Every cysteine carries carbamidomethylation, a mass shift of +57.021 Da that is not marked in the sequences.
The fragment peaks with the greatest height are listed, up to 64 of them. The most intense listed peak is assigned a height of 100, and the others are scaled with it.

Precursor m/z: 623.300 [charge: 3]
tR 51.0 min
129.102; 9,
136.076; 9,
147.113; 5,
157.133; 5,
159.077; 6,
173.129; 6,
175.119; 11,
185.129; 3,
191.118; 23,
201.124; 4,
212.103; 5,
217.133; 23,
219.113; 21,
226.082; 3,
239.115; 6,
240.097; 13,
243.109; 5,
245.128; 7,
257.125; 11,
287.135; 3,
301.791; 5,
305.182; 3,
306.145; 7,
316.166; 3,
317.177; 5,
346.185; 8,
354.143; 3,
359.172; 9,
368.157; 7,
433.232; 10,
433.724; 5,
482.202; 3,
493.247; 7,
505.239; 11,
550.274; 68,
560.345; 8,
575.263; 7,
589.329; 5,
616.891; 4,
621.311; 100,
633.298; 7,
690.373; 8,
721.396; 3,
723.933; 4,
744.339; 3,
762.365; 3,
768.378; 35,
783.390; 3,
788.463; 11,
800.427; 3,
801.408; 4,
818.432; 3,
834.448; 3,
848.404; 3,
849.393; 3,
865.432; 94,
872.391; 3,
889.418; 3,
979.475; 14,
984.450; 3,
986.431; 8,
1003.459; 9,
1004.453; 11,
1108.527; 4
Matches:
  FASAQQQQNPFAGFGNR, probability 0.99
Modified residues: none | Matched intensity: 72% | Backbone bonds with an ion: 12 of 16 | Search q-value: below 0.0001 | From protein: J domain-containing protein (SMACR_04098, A0A8S8ZL96) | Protein positions: 120-136
Annotation:
* 159.077 = internal AS
* 175.119 = y1
* 191.118 = a2
* 212.103 = internal NP
* 217.133 = internal PF-CO
* 219.113 = b2
* 243.109 = internal QN
* 245.128 = internal PF
* 257.125 = internal QQ
* 287.135 = internal SAQ
* 306.145 = b3
* 316.166 = internal PFA
* 346.185 = y3
* 359.172 = b4-H2O
* 493.247 = y4
* 505.239 = b5
* 550.274 = y5
* 621.311 = y6
* 633.298 = b6
* 744.339 = b7-NH3
* 768.378 = y7
* 848.404 = y8-NH3
* 865.432 = y8
* 872.391 = b8-NH3
* 889.418 = b8
* 979.475 = y9
* 986.431 = b9-NH3
* 1003.459 = b9

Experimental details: Species of origin: Sordaria macrospora. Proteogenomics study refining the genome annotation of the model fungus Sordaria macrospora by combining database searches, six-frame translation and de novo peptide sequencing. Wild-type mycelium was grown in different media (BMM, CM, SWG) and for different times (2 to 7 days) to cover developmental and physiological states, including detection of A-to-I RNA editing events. Sample details: strain: R19027 (wild type); genotype: wild type; genome: PRJNA391581; material: mycelium; time: 7 days; medium: BMM liquid medium; method: trypsin digestion, pH 8. Proteolysis was carried out with trypsin.